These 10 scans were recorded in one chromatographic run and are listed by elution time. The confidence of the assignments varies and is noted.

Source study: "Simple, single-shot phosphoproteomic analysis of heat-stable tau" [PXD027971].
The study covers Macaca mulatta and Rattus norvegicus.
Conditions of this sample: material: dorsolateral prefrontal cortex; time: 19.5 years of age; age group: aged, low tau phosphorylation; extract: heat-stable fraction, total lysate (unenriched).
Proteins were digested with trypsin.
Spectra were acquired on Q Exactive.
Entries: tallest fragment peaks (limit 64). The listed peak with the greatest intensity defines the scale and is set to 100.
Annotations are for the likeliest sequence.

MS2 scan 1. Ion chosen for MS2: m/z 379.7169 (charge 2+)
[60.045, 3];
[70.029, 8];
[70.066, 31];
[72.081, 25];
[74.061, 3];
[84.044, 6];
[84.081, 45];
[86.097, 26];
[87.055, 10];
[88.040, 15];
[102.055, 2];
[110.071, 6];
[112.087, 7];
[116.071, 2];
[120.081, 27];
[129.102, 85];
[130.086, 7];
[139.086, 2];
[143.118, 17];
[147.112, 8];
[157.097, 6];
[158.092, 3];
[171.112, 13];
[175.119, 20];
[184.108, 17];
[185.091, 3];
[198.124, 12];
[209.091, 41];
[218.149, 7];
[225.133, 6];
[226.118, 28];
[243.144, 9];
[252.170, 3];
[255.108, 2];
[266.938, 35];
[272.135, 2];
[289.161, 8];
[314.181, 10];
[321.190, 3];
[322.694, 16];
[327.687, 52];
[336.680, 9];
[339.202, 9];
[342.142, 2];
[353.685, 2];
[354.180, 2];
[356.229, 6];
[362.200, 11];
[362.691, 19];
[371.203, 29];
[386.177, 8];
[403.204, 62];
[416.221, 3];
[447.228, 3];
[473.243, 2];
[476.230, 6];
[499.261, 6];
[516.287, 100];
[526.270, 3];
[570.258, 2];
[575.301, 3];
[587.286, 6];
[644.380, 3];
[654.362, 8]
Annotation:
V immonium: 72.081
K-NH3 immonium: 84.081
R-NH3 immonium: 112.087
y1-NH3: 158.092
y1: 175.119
b5-H2O++: 198.124
y3-NH3: 272.135
y3: 289.161
b4-NH3: 339.202
b4: 356.229
parent-NH3++: 371.203
y5-NH3: 386.177
y5: 403.204
Candidate: KAGVGGGGR 0.30

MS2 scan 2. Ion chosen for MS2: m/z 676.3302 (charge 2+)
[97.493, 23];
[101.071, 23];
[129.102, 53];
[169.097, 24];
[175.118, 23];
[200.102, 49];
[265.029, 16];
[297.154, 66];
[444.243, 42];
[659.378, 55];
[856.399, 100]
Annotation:
Q immonium: 101.071
y1-H2O: 129.102
internal-PA: 169.097
b2: 200.102
b3: 297.154
y4: 444.243
y8: 856.399
Candidate: AQPAQPADEPAEK 0.80

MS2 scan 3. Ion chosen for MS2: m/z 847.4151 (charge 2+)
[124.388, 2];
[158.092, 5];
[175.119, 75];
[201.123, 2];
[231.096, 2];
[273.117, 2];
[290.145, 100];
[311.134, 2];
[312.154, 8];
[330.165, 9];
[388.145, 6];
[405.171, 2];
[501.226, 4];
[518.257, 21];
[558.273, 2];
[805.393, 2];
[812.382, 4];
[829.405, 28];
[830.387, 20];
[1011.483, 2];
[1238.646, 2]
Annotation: no assignments
Candidate: unassigned

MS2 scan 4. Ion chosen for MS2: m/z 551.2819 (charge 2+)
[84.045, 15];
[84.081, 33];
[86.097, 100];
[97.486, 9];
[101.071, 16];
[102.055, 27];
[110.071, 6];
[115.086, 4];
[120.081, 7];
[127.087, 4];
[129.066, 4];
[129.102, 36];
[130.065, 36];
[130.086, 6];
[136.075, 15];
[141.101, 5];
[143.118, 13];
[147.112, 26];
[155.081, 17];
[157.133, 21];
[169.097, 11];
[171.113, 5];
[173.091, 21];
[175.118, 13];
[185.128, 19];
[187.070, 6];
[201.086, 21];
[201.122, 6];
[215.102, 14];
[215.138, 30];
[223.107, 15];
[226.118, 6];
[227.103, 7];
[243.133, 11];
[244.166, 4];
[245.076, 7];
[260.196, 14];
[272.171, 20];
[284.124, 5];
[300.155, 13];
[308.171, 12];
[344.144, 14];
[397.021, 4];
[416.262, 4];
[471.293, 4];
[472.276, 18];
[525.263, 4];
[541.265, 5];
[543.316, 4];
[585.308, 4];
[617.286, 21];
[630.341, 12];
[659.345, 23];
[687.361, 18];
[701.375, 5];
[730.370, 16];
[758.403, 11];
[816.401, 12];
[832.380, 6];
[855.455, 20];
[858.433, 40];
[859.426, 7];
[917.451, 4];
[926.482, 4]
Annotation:
E-H2O immonium: 84.045
L/I immonium: 86.097
E immonium: 102.055
y1: 175.118
b2: 215.102
b3: 344.144
y4: 416.262
y7: 659.345
y8: 758.403
Candidate: VDEVGGEALGR 0.65

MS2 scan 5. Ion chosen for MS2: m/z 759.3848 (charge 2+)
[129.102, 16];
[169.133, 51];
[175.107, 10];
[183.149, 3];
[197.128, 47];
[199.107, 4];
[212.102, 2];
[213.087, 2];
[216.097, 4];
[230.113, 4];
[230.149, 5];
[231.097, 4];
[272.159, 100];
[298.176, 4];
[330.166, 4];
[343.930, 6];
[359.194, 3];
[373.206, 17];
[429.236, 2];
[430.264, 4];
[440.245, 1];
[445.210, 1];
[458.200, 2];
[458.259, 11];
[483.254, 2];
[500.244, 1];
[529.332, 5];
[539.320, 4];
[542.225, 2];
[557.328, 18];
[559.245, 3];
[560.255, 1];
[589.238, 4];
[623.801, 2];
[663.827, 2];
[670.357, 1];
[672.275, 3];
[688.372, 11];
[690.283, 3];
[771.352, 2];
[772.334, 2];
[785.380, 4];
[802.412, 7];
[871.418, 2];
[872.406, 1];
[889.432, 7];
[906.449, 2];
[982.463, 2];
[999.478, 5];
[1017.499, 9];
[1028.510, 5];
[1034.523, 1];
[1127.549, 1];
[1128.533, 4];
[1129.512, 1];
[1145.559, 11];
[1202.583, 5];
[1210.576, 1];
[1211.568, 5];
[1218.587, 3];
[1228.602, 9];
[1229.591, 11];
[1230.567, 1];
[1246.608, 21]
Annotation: no assignments
Candidate: unknown

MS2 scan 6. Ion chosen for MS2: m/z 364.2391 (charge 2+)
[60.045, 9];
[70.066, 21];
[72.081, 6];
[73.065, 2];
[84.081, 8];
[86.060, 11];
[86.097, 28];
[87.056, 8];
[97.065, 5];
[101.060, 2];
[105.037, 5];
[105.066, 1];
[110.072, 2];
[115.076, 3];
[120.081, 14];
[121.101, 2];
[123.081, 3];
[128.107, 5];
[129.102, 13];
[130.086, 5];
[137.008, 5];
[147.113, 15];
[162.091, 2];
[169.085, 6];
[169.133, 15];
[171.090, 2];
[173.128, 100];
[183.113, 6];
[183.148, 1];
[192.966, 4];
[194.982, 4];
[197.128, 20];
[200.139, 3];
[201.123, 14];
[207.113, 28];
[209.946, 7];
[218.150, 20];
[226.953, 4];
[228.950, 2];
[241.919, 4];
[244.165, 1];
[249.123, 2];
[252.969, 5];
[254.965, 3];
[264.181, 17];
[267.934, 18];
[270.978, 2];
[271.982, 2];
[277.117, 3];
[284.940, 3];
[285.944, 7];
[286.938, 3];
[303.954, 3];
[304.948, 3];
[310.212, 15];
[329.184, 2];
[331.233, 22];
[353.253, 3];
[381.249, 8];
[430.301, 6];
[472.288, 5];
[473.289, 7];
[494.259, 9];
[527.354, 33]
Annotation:
a1: 60.045
P immonium: 70.066
V immonium: 72.081
K-NH3 immonium: 84.081
L/I immonium: 86.097
y1-H2O: 129.102
y1-NH3: 130.086
y1: 147.113
internal-PV-CO: 169.133
a2: 173.128
b2-H2O: 183.113
internal-PV: 197.128
y2-H2O: 200.139
b2: 201.123
y2: 218.150
y5++: 264.181
internal-IPV: 310.212
y3: 331.233
internal-PVLA: 381.249
y4: 430.301
y5: 527.354
Candidate: SIPVLAK 0.80

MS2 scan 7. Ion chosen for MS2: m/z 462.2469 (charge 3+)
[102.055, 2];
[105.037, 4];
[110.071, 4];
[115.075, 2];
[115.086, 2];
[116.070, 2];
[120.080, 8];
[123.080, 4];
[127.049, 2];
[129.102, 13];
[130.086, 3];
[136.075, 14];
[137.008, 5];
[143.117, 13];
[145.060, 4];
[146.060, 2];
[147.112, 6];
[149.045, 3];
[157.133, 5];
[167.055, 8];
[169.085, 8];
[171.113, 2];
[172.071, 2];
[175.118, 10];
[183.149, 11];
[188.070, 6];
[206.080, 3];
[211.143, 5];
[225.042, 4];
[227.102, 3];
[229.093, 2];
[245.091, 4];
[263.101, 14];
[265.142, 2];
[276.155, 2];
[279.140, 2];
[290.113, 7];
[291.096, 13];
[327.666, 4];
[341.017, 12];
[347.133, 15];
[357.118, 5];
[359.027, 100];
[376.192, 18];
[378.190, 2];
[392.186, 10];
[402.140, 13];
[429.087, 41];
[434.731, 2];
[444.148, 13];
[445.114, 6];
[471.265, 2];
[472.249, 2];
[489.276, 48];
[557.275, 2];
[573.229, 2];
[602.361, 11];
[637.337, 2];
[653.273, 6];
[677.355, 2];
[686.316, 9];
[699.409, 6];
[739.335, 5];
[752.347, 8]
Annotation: no assignments
Candidate: not identified

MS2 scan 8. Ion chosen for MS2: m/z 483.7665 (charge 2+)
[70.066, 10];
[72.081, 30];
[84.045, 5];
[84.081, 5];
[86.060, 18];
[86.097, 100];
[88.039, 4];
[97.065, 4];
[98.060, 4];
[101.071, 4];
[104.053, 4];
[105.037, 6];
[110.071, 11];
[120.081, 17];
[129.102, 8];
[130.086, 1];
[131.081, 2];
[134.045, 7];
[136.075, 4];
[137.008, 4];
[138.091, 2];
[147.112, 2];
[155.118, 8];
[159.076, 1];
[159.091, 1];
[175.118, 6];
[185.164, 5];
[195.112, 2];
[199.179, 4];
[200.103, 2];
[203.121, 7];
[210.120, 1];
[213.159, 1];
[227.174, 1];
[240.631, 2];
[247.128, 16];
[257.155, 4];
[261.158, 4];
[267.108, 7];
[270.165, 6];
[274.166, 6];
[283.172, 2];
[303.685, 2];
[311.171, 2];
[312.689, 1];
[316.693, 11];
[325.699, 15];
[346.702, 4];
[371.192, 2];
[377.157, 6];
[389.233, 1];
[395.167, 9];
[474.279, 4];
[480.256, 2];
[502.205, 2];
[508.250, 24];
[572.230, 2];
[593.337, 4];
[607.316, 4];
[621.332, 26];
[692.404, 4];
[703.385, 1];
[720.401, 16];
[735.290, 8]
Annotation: no assignments
Candidate: no confident match

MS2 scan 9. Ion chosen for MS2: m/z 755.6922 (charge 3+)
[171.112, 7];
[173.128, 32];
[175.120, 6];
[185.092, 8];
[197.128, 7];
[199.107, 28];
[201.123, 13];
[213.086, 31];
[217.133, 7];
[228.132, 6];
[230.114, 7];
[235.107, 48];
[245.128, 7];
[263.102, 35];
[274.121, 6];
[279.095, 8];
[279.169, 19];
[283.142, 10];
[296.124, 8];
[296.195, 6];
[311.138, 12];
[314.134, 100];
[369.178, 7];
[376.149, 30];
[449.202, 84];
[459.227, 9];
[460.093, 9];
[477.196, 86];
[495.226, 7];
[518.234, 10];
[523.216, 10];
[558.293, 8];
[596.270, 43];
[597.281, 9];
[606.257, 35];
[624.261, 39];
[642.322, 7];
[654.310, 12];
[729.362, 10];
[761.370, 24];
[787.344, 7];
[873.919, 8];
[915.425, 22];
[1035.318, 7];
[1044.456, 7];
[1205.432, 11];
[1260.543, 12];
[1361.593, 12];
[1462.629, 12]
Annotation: no assignments
Candidate: none found

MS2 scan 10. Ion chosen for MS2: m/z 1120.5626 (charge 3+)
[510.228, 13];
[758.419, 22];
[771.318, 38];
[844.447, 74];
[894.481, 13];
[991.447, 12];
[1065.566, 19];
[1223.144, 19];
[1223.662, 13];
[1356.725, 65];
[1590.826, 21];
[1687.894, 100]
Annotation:
b7-H2O: 510.228
y19++: 844.447
y23++: 1065.566
y26++: 1223.144
y16: 1356.725
y18: 1590.826
y19: 1687.894
Candidate: GSPTGGAGGSADPFAPVFVPPHPGISGGLGGALSGASR 0.60